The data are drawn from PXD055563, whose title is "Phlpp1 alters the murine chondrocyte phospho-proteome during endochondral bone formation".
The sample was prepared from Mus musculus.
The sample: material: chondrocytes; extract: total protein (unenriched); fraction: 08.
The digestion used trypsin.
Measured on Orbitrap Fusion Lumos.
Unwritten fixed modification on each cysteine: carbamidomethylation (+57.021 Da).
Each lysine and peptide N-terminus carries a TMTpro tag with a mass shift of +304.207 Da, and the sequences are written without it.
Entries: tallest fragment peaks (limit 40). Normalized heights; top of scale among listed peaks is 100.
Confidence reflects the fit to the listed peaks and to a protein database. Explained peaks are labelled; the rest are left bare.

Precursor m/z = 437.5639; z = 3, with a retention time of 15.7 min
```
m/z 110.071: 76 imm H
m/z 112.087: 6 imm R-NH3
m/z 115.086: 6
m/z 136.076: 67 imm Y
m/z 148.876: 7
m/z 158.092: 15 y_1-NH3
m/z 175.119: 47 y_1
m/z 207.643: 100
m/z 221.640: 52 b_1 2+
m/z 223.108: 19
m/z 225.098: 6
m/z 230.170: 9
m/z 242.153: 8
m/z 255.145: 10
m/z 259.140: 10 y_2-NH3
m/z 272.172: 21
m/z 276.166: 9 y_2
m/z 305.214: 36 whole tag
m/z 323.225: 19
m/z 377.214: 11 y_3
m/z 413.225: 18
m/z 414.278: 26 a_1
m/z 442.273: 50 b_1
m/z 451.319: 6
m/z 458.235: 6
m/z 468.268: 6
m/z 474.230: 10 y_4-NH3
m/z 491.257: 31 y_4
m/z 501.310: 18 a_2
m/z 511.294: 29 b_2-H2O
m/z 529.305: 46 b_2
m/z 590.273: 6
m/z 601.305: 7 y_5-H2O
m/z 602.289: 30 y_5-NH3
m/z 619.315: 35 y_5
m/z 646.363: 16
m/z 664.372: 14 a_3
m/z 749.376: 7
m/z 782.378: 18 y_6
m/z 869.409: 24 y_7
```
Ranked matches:
#1 HSYQNTTR: 0.99
Theoretical neutral mass: 1309.6700 Da | Precursor error: -0.1 ppm | Source protein: Zinc finger and BTB domain-containing protein 1 (Zbtb1, Q91VL9) | Position in protein: 242-249 | Stretches of unproven order: none